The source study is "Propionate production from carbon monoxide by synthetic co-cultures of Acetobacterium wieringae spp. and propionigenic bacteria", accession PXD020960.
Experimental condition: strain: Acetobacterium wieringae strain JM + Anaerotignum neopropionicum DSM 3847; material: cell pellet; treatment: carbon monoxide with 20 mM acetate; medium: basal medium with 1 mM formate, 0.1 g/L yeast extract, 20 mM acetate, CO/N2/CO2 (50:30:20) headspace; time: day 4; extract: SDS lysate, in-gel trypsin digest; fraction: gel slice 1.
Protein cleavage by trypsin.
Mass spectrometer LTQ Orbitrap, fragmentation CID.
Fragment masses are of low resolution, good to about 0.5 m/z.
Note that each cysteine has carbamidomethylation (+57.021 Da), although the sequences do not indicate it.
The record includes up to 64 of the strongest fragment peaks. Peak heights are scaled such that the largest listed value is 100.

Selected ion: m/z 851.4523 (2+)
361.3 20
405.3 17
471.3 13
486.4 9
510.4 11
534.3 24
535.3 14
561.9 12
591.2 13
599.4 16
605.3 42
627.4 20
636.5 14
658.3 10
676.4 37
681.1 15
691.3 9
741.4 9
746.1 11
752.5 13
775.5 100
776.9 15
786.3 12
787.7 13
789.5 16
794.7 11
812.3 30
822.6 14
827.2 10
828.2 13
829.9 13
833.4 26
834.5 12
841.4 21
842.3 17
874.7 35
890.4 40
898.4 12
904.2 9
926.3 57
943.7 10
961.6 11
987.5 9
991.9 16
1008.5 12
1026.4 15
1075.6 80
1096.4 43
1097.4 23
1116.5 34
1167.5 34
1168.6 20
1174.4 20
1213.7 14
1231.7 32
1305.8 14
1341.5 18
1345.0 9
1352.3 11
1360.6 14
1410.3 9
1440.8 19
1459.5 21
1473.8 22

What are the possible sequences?
1. EIVEGVNATLDTVVDK (near certain)

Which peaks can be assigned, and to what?
y10 at 1075.6; y8 at 890.4; y6 at 676.4; y12 at 1231.7; b8 at 812.3; y14 at 1459.5; y11 at 1174.4; y3 at 361.3; b6 at 627.4; b14 at 1440.8; a6 at 599.4; y7 at 789.5; b10 at 1026.4; y13^2 at 681.1; y12-H2O at 1213.7; y13 at 1360.6; b4 at 471.3; b10-H2O at 1008.5; b5-H2O at 510.4; y9 at 961.6; y6-H2O at 658.3; b7 at 741.4